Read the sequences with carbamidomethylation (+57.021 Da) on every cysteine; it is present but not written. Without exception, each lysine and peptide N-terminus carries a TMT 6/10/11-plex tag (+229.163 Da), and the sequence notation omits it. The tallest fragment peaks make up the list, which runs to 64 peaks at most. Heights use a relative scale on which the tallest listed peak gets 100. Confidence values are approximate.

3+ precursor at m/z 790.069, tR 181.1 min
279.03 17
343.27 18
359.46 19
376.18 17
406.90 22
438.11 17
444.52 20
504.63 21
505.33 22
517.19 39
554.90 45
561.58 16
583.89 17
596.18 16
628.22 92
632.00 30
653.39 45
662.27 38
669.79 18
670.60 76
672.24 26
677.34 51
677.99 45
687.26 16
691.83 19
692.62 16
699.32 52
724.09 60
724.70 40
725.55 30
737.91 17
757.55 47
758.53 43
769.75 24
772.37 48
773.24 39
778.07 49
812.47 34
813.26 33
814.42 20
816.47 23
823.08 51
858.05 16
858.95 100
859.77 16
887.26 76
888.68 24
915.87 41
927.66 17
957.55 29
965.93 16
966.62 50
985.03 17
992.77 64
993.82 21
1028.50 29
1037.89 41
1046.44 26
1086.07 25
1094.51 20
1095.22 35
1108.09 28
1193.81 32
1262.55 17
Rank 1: DVPALSPVVFVCMAGGTAANY
Estimated probability: 0.90
PTMs: only the fixed ones
Monoisotopic mass: 2367.1806 Da
Backbone bonds with an ion: 10 of 20
Protein match: 6-deoxyerythronolide-B synthase EryA1 (PAPYR_2110, A0ABQ8UUU9)
Termini: one end was not made by the enzyme
Residues the ladder does not order: D1-S6, P7-F10, A18-N20
Fragment assignments:
279.03 17 unassigned
343.27 18 unassigned
359.46 19 unassigned
376.18 17 unassigned
406.90 22 unassigned
438.11 17 y4
444.52 20 unassigned
504.63 21 unassigned
505.33 22 unassigned
517.19 39 unassigned
554.90 45 unassigned
561.58 16 unassigned
583.89 17 unassigned
596.18 16 y6
628.22 92 b10 2+
632.00 30 unassigned
653.39 45 y7
662.27 38 unassigned
669.79 18 unassigned
670.60 76 unassigned
672.24 26 unassigned
677.34 51 b11 2+
677.99 45 unassigned
687.26 16 unassigned
691.83 19 unassigned
692.62 16 unassigned
699.32 52 unassigned
724.09 60 y8
724.70 40 unassigned
725.55 30 unassigned
737.91 17 unassigned
757.55 47 b12 2+
758.53 43 unassigned
769.75 24 unassigned
772.37 48 unassigned
773.24 39 unassigned
778.07 49 unassigned
812.47 34 b6
813.26 33 unassigned
814.42 20 unassigned
816.47 23 unassigned
823.08 51 b13 2+
858.05 16 unassigned
858.95 100 b14 2+
859.77 16 unassigned
887.26 76 b15 2+
888.68 24 unassigned
915.87 41 b16 2+
927.66 17 unassigned
957.55 29 unassigned
965.93 16 b17 2+
966.62 50 unassigned
985.03 17 unassigned
992.77 64 b18-H2O 2+
993.82 21 unassigned
1028.50 29 unassigned
1037.89 41 unassigned
1046.44 26 unassigned
1086.07 25 unassigned
1094.51 20 b20 2+
1095.22 35 unassigned
1108.09 28 unassigned
1193.81 32 unassigned
1262.55 17 unassigned

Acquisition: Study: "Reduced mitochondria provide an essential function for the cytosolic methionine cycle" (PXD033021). This one is from Paratrimastix pyriformis. Recorded for this sample: material: cells; tmt channels: differential centrifugation subcellular fractions (LOPIT). The sample was digested using trypsin. Spectra from Orbitrap Fusion, fragmentation method CID. Fragment tolerance: 0.5 m/z.